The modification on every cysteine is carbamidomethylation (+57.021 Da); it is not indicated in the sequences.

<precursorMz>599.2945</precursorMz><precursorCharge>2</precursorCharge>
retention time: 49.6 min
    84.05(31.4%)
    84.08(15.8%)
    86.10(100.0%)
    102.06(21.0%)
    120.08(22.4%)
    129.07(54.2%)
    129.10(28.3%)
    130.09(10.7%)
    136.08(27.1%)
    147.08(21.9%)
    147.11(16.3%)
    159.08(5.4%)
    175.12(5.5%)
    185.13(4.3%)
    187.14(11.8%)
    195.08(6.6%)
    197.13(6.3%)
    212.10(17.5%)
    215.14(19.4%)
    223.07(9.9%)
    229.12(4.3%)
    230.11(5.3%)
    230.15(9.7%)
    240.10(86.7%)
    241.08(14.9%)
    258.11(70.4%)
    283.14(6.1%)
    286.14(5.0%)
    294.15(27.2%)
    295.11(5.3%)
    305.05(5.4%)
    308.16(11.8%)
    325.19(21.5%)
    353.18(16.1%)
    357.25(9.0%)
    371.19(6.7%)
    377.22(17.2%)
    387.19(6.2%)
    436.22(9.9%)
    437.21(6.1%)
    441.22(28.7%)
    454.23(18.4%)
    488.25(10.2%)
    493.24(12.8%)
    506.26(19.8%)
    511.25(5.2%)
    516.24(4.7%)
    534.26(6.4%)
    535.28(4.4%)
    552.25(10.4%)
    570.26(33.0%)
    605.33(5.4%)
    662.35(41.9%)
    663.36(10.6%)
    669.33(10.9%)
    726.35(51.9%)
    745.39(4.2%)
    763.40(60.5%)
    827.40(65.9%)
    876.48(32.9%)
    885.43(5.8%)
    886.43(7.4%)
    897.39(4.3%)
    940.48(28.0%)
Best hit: EQITGVEFM[Oxidation]K [near certain]
PTMs: oxidation on M9; Intensity explained: 78%; Source protein: Elongation factor P (efp, D8DU64); Protein's organism: Segatella baroniae
Peaks accounted for:
    84.05(31.4%) = imm(E-18)
    84.08(15.8%) = imm(K-17)
    86.10(100.0%) = imm(L/I)
    102.06(21.0%) = a_1
    120.08(22.4%) = imm(F)
    129.07(54.2%) = none
    129.10(28.3%) = y_1-18
    130.09(10.7%) = y_1-17
    136.08(27.1%) = none
    147.08(21.9%) = none
    147.11(16.3%) = y_1
    159.08(5.4%) = int TG
    175.12(5.5%) = none
    185.13(4.3%) = none
    187.14(11.8%) = int IT-28
    195.08(6.6%) = none
    197.13(6.3%) = int IT-18
    212.10(17.5%) = none
    215.14(19.4%) = int IT
    223.07(9.9%) = none
    229.12(4.3%) = int VE
    230.11(5.3%) = a_2
    230.15(9.7%) = y_2-64
    240.10(86.7%) = b_2-18
    241.08(14.9%) = b_2-17
    258.11(70.4%) = b_2
    283.14(6.1%) = none
    286.14(5.0%) = int GVE
    294.15(27.2%) = y_2
    295.11(5.3%) = int FM[Oxidation]
    305.05(5.4%) = none
    308.16(11.8%) = none
    325.19(21.5%) = none
    353.18(16.1%) = b_3-18
    357.25(9.0%) = none
    371.19(6.7%) = b_3
    377.22(17.2%) = y_3-64
    387.19(6.2%) = int TGVE
    436.22(9.9%) = none
    437.21(6.1%) = none
    441.22(28.7%) = y_3
    454.23(18.4%) = b_4-18
    488.25(10.2%) = none
    493.24(12.8%) = none
    506.26(19.8%) = y_4-64
    511.25(5.2%) = b_5-18
    516.24(4.7%) = none
    534.26(6.4%) = none
    535.28(4.4%) = none
    552.25(10.4%) = y_4-18
    570.26(33.0%) = y_4
    605.33(5.4%) = y_5-64
    662.35(41.9%) = y_6-64
    663.36(10.6%) = none
    669.33(10.9%) = y_5
    726.35(51.9%) = y_6
    745.39(4.2%) = none
    763.40(60.5%) = y_7-64
    827.40(65.9%) = y_7
    876.48(32.9%) = y_8-64
    885.43(5.8%) = none
    886.43(7.4%) = b_8-18
    897.39(4.3%) = none
    940.48(28.0%) = y_8

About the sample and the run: The sample analysed here came from Segatella baroniae B14. Recorded for this sample: strain: B14; material: cells; medium: M2-B. The protease used was trypsin. Instrument: Q Exactive HF, HCD.